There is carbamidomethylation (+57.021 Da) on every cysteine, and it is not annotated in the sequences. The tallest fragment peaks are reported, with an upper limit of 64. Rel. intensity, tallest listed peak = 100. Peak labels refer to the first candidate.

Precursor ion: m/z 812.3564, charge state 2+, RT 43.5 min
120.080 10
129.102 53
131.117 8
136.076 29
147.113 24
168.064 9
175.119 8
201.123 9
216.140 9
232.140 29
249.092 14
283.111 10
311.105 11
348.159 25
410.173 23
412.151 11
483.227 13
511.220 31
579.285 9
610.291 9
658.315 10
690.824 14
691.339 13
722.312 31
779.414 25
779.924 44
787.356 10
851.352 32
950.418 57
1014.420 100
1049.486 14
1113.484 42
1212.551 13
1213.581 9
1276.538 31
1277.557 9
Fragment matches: y1 at 175.119; y2 at 232.140; y6 at 722.312; y7 at 851.352; y8 at 1014.420; y9 at 1113.484; y10 at 1276.538; b2 at 201.123; b3 at 348.159; b4 at 511.220; b5 at 610.291; b10 at 1277.557; y6-CH4SO at 658.315; y7-CH4SO at 787.356; y8-CH4SO at 950.418; y9-CH4SO at 1049.486; y10-CH4SO at 1212.551; a4 at 483.227; internal TM[+15.9949] at 249.092; internal M[+15.9949]Y-CO at 283.111; internal M[+15.9949]Y at 311.105; internal M[+15.9949]YV at 410.173; internal TM[+15.9949]Y at 412.151; imm Y at 136.076
Sequence: VTM[+15.9949]YVYEEM[+15.9949]VDGR (99%)
Mods: oxidation on M3 and oxidation on M9; Molecular formula: C69H106N16O25S2; Matched intensity: 71%; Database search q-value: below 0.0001

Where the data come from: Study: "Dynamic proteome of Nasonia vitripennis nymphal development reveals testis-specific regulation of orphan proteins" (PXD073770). The sample was sourced from Nasonia vitripennis. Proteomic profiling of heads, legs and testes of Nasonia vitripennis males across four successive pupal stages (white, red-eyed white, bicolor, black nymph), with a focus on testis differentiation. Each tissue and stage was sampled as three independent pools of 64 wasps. The sample was digested using trypsin. The measurements were made on Q Exactive HF.